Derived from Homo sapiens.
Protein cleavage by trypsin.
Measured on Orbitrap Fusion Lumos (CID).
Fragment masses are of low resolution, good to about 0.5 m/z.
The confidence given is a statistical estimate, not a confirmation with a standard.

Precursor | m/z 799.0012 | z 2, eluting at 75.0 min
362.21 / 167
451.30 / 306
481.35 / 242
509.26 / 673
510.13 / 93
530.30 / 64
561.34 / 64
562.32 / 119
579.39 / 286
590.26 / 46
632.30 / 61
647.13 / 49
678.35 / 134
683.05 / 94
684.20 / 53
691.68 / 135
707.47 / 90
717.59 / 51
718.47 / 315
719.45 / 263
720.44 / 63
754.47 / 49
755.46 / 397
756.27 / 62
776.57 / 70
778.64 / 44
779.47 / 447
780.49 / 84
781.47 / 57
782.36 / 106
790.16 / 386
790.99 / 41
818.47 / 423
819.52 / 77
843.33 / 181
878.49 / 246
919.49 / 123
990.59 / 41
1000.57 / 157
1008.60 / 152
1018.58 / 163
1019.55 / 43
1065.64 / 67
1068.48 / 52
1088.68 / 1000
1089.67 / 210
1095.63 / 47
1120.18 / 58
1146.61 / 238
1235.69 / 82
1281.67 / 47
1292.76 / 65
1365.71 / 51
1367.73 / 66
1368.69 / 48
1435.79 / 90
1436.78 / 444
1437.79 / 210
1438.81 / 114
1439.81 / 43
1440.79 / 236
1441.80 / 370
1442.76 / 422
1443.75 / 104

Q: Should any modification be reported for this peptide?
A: Yes, the peptide bears a TMTpro tag on the N-terminus and a TMTpro tag on K9.

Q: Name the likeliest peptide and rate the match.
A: [TMTpro]-GFPLVTVQK[TMTpro] (prob. 0.99)

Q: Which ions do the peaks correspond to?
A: 362.21 b1, 451.30 y1, 481.35 a2, 509.26 b2, 510.13 b2 isotope, 561.34 y2-18, 562.32 y2-17, 579.39 y2, 678.35 y3, 719.45 b4, 720.44 b4 isotope, 779.47 y4, 780.49 y4 isotope, 790.16 parent-18^2, 818.47 b5, 819.52 b5 isotope, 878.49 y5, 919.49 b6, 990.59 a7, 1000.57 b7-18, 1018.58 b7, 1019.55 b7 isotope, 1088.68 y7, 1089.67 y7 isotope, 1146.61 b8, 1235.69 y8

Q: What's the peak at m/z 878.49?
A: The peak at m/z 878.49 is assigned to y5, which represents the last 5 residues (VTVQK), charge 1+.

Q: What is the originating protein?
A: Leucyl-cystinyl aminopeptidase (LNPEP, Q9UIQ6), residues 615 to 623.

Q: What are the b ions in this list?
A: b1, b2, b4, b5, b6, b7 and b8.

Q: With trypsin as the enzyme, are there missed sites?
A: No site was missed.